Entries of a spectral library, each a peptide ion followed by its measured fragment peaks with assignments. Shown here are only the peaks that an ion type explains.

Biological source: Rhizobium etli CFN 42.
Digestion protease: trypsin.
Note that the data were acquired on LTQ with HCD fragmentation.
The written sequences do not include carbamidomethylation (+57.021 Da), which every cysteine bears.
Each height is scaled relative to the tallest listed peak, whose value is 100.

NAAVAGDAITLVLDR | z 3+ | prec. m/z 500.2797
(1143.6373,6) [y11+]
(1072.6002,7) [y10+]
(900.5562,6) [y8+]
(829.5144,9) [y7+]
(716.4319,100) [y6+]
(670.3181,18) [b8+]
(653.2899,10) [b8-NH3+]
(615.3835,45) [y5+]
(599.2801,11) [b7+]
(502.2998,76) [y4+]
(427.2319,7) [b5+]
(403.2310,41) [y3+]
(356.1940,16) [b4+]
(315.1302,6) [internal AGDA]
(290.1471,10) [y2+]
(273.1204,8) [y2-NH3+]
(257.1250,30) [b3+]
(244.0932,9) [internal AGD]
(240.0990,7) [b3-NH3+]
(229.1302,5) [a3+]
(215.1396,17) [internal IT]
(187.1447,23) [internal IT-CO]
(186.0879,28) [b2+]
(175.1195,49) [y1+]
(171.1132,8) [internal AV]
(158.0929,26) [a2+]
(143.1185,11) [internal AV-CO]
Estimated confidence: confident, 99%

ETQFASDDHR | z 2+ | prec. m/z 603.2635
(975.4302,20) [y8+]
(958.4053,11) [y8-NH3+]
(957.4198,4) [y8-H2O+]
(847.3713,100) [y7+]
(830.3528,5) [y7-NH3+]
(829.3605,5) [y7-H2O+]
(700.3024,97) [y6+]
(682.2921,7) [y6-H2O+]
(629.2653,73) [y5+]
(612.2422,2) [y5-NH3+]
(611.2536,5) [y5-H2O+]
(594.2585,15) [p-H2O++]
(559.2510,3) [b5-H2O+]
(542.2331,15) [y4+]
(538.7428,6) [y9++]
(506.2254,4) [b4+]
(488.2159,17) [y8++]
(479.7067,35) [y8-NH3++]
(479.2132,19) [y8-H2O++]
(427.2060,17) [y3+]
(424.1902,5) [y7++]
(377.1829,3) [internal TQF]
(359.1567,14) [b3+]
(350.6550,5) [y6++]
(347.1729,2) [internal QFA]
(341.1464,54) [b3-H2O+]
(315.1357,5) [y5++]
(312.1786,99) [y2+]
(294.1689,3) [y2-H2O+]
(276.1350,3) [internal QF]
(248.1398,6) [internal QF-CO]
(231.0984,6) [b2+]
(230.1143,13) [internal TQ]
(213.0876,16) [b2-H2O+]
(212.1035,6) [internal TQ-H2O]
(203.1032,9) [a2+]
(175.1195,20) [y1+]
(120.0812,4) [F immonium]
Estimated confidence: confident, 99%

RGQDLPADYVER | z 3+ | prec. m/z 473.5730
(853.4180,7) [b8+]
(849.4120,41) [y7+]
(752.3587,29) [y6+]
(738.3914,2) [b7+]
(681.3217,30) [y5+]
(570.3005,46) [b5+]
(566.2926,20) [y4+]
(542.3064,2) [a5+]
(457.2162,100) [b4+]
(440.1895,3) [b4-NH3+]
(425.2093,19) [y7++]
(403.2307,9) [y3+]
(342.1891,6) [b3+]
(304.1627,4) [y2+]
(284.1249,7) [internal PAD]
(175.1194,17) [y1+]
(169.0974,5) [internal PA]
(141.1027,6) [internal PA-CO]
(136.0761,8) [Y immonium]
Estimated confidence: confident, 99%

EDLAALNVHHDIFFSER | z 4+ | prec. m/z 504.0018
(1050.5026,40) [y8+]
(913.4427,24) [y7+]
(828.4194,25) [y14++]
(798.4165,18) [y6+]
(792.9020,35) [y13++]
(757.3829,56) [y12++]
(700.8404,66) [y11++]
(685.3318,77) [y5+]
(643.8197,14) [y10++]
(599.2885,13) [b11-H2O++]
(594.2819,36) [y9++]
(538.2633,100) [y4+]
(528.9369,15) [y13+++]
(525.7551,18) [y8++]
(411.1886,26) [b4-H2O+]
(391.1944,79) [y3+]
(340.1512,37) [b3-H2O+]
(261.1606,13) [internal IF]
(245.0775,20) [b2+]
(233.1654,16) [internal IF-CO]
(227.0669,18) [b2-H2O+]
(217.0825,22) [a2+]
(185.1290,22) [internal LA]
(175.1195,37) [y1+]
(157.1340,47) [internal LA-CO]
(143.0819,11) [internal AA]
(120.0812,91) [F immonium]
(115.0870,18) [internal AA-CO]
(110.0717,15) [H immonium]
Estimated confidence: confident, 99%

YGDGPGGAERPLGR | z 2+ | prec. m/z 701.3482
(1227.5797,4) [b13+]
(1152.5541,1) [b12-H2O+]
(1049.5570,2) [y11-NH3+]
(992.5309,3) [y10-NH3+]
(960.4186,4) [b10+]
(895.4771,3) [y9-NH3+]
(838.4563,3) [y8-NH3+]
(804.3182,2) [b9+]
(781.4342,2) [y7-NH3+]
(710.3976,2) [y6-NH3+]
(692.8386,8) [p-NH3++]
(692.3425,5) [p-H2O++]
(619.8170,1) [y13++]
(598.3804,3) [y5+]
(591.3063,4) [y12++]
(582.7969,1) [y12-NH3++]
(581.3539,2) [y5-NH3+]
(533.7925,100) [y11++]
(525.2804,5) [y11-NH3++]
(524.7888,3) [y11-H2O++]
(505.2814,3) [y10++]
(496.7686,4) [y10-NH3++]
(442.2788,10) [y4+]
(393.1418,1) [b4+]
(232.1414,1) [y2+]
(221.0925,1) [b2+]
(175.1195,7) [y1+]
(136.0762,4) [Y immonium]
Estimated confidence: confident, 99%